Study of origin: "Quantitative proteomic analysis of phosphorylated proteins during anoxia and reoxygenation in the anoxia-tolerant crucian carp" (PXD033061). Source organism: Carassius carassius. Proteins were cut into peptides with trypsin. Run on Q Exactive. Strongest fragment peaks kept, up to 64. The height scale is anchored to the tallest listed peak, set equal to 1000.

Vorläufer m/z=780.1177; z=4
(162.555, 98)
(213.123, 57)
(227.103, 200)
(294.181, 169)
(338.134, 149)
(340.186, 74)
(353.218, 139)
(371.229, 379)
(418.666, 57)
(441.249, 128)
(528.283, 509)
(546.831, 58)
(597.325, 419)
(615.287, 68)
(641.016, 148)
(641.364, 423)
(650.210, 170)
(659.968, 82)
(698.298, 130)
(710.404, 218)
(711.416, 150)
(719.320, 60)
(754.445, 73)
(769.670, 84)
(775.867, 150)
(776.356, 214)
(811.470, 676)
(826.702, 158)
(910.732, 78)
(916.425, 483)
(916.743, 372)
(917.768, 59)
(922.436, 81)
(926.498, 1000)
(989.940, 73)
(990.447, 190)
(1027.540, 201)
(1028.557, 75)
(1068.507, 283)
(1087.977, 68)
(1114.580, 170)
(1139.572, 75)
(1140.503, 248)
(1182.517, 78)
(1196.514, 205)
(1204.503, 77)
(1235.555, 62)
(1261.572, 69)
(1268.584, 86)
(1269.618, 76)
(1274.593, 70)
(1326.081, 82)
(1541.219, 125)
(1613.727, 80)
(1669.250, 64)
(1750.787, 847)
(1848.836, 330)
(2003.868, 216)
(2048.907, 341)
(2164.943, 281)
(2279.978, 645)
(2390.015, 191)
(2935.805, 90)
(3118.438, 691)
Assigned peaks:
294.181,y2+ +FK
441.249,y3+ +F
528.283,y4+ +S
641.364,y5+ +I
754.445,y6+ +L
811.470,y7+ +G
926.498,y8+ +N(deam)
1027.540,y9+ +T
1114.580,y10+ +S
1274.593,y11+ +C(cam)
1613.727,y14+ +SHD
1750.787,y15+ +H
989.940,y17++ +EV
2164.943,y19+ +DA
2279.978,y20+ +D
1140.503,y20++
1204.503,y21++ +Q
916.425,y24+++ +PEL
371.229,b3+ +KIE
597.325,b5+ +PE
710.404,b6+ +L
1068.507,b9+ +QDD
1139.572,b10+ +A
1268.584,b11+ +E
922.436,b16++
615.287,b16+++
2003.868,b17+ +C(cam)
769.670,b20+++ +STN(deam)
1182.517,b21++ +G
2390.015,y21-H2O+
353.218,b3-H2O+
1087.977,b19-NH3++
775.867,prec-NH3++++
227.103,int. EP
340.186,int. IEP
698.298,int. PELQDD
Assignment: KIEPELQDDAEVHSHDC(cam)STN(deam)GLISFFK (0.99)
Precursor mass error: +0.6 ppm
Intensity explained: 68%
Cleavages seen: 20 of 26
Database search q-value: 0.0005
Neutral mass: 3116.442 Da
Stretches of unproven order: K1-E3, P4-E5, S14-D16, F26-K27